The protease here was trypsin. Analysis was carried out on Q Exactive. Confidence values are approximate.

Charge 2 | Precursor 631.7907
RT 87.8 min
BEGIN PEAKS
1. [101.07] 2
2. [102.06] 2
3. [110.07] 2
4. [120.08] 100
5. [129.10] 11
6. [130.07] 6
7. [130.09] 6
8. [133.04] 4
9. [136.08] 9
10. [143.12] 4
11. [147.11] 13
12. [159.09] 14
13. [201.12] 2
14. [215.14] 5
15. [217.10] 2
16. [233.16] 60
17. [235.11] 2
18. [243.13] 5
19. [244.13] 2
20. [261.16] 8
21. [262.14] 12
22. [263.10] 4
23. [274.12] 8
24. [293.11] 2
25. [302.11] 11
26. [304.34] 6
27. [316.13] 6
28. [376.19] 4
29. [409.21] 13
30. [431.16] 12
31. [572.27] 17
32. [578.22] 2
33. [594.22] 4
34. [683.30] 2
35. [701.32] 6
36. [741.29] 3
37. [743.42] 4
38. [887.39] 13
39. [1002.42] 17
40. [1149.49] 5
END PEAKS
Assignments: y1 at 147.11; y2 at 262.14; y3 at 409.21; y4 at 572.27; y5 at 701.32; y6 at 887.39; y7 at 1002.42; y8 at 1149.49; b2 at 261.16; b3 at 376.19; y1-H2O at 129.10; y1-NH3 at 130.09; y2-H2O at 244.13; y5-H2O at 683.30; a2 at 233.16; internal FN[Deamidated]-CO at 235.11; internal FN[Deamidated] at 263.10; internal N[Deamidated]W-CO at 274.12; internal EY at 293.11; internal N[Deamidated]W at 302.11; internal WE at 316.13; internal N[Deamidated]WE at 431.16; internal FN[Deamidated]WE at 578.22; internal N[Deamidated]WEY at 594.22; imm. E at 102.06; imm. F at 120.08; imm. Y at 136.08; imm. W at 159.09
Candidates, best first:
  LFN[Deamidated]WEYFDK, 99%
Modifications: deamidation on N3; Chemical formula: C63H79N11O17; Calculated monoisotopic mass: 1261.5655 Da; Share of listed intensity explained: 89%